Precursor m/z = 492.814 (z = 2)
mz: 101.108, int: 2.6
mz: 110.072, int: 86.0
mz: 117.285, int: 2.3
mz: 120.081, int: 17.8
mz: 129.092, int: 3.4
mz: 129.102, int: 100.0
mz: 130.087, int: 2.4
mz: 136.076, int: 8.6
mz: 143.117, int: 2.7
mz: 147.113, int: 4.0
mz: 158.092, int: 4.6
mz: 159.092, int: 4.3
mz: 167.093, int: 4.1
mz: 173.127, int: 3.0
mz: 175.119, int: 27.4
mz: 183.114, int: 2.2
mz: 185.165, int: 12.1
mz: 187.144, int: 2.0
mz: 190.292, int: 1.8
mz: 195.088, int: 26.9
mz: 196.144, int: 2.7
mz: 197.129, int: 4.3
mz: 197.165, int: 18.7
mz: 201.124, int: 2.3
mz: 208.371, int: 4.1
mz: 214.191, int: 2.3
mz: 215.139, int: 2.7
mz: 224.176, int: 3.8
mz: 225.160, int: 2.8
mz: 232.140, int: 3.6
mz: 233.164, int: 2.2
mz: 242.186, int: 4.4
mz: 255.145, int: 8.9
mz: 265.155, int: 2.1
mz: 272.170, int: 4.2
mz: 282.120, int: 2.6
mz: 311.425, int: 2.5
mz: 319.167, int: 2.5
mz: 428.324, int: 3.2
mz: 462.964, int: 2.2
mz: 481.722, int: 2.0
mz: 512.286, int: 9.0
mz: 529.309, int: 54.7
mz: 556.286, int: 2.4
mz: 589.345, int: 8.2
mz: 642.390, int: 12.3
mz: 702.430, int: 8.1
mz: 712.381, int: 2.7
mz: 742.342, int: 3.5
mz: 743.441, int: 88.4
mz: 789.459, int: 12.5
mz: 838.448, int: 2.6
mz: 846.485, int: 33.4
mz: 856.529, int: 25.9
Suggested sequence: KITLPSIGR [very high]
Formula: C44H81N13O12 | Calculated mass: 983.6128 Da | Species: Homo sapiens | Order not shown by the fragments: P5-I7
Fragment annotation:
175.119: y1
232.140: y2
529.309: y5
265.155: y5(2+)
642.390: y6
743.441: y7
856.529: y8
242.186: b2
158.092: y1-NH3
512.286: y5-NH3
224.176: b2-H2O
225.160: b2-NH3
101.108: a1
214.191: a2
Likely interfering peptide: HGSLGFLPR, 2+, precursor 492.27. Ions: b2 195.088, y2 272.170, b3 282.120, y5 589.345, y6 702.430, b7 712.381, y7 789.459, y8 846.485

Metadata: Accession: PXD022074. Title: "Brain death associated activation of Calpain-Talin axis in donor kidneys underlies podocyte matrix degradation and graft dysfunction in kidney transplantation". The sample was prepared from Homo sapiens. Sample conditions: run type: fraction series; material: kidney cortex biopsy, pooled; fraction: gel slice 06. The digestion used trypsin. Mass spectrometer: Q Exactive HF.